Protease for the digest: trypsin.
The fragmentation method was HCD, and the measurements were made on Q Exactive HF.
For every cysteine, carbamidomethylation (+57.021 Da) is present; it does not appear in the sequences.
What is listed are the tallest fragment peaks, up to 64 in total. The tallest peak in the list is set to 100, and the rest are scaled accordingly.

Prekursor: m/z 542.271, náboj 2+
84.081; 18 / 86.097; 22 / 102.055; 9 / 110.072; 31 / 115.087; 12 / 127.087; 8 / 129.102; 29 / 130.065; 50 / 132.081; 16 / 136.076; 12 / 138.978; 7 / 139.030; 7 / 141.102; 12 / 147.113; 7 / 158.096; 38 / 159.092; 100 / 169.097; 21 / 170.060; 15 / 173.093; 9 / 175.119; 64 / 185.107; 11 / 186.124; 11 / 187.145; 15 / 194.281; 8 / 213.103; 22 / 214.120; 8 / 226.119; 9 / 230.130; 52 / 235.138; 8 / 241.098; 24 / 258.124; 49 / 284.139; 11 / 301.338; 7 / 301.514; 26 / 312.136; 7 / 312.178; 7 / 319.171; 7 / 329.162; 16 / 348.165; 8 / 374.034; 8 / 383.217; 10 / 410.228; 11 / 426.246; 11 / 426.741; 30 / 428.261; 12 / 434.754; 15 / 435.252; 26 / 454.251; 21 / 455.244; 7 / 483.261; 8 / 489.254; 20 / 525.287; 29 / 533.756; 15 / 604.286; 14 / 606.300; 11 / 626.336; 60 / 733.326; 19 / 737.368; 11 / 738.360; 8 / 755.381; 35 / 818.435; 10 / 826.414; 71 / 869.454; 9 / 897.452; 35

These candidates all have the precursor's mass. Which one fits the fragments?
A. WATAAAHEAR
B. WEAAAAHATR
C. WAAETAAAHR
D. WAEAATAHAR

C, that is, WAAETAAAHR.

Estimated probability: 0.99
Interpreted peaks:
- 102.055: Imm-E
- 110.072: Imm-H
- 159.092: Imm-W
- 173.093: internal TA
- 175.119: y1
- 214.120: internal AAA
- 230.130: a2
- 258.124: b2
- 312.178: y2
- 329.162: b3
- 383.217: y3
- 454.251: y4
- 525.287: y5
- 533.756: prec-NH3++
- 626.336: y6
- 737.368: y7-H2O
- 738.360: y7-NH3
- 755.381: y7
- 826.414: y8
- 897.452: y9